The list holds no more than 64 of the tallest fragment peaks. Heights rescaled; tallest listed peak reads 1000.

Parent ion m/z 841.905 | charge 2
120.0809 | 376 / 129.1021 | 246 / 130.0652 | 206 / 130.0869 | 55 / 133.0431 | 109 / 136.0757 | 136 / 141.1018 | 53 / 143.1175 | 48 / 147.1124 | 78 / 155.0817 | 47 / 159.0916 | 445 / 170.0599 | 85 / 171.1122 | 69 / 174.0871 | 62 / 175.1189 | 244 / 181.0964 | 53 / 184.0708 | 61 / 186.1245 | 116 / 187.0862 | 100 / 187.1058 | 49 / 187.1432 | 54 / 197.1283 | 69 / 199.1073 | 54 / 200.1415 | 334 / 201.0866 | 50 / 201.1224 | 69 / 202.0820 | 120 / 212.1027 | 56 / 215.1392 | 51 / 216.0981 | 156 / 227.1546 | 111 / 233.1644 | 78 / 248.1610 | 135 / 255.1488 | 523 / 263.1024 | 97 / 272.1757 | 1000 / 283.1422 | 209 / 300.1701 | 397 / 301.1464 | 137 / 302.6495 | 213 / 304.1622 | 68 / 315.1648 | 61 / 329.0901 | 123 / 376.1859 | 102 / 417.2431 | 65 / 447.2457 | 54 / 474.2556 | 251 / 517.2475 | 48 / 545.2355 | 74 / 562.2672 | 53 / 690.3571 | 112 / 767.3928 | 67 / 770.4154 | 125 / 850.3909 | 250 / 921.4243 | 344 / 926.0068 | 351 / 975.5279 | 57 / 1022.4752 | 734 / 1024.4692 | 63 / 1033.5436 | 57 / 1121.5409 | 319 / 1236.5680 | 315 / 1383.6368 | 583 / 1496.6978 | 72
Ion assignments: 175.12 y1; 304.16 y2; 417.24 y3; 690.36 y5; 850.39 y6; 921.42 y7; 1022.48 y8; 1121.54 y9; 1236.57 y10; 1383.64 y11; 300.17 b2; 562.27 b4; 272.18 a2; 201.12 int. VT; 263.10 int. FD; 376.19 int. LFD; 120.08 imm F; 133.04 imm C(cam); 159.09 imm W
Top candidate: WLFDVTAC[+57.0215]C[+57.0215]LLER
Est. probability: 99%
PTMs: carbamidomethylation on C8 and carbamidomethylation on C9 | Theoretical neutral mass: 1681.7956 Da | Bonds covered: 10 of 12 | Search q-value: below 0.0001 | Source protein: Mitochondrial import receptor subunit tom70 (EmuJ_001104500, A0A068YET1) | Residues: 150-162 | Organism: Echinococcus multilocularis | Order not fixed by the main ion series: W1-L2, C9-L10

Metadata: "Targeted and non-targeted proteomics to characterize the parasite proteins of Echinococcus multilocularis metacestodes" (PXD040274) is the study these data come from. The biological source of the sample is Echinococcus multilocularis. Recorded for this sample: material: metacestode vesicle tissue; method: nanoLC C18, Q Exactive, data-dependent label-free. Proteolytic enzyme: trypsin. The experiment used HCD for fragmentation.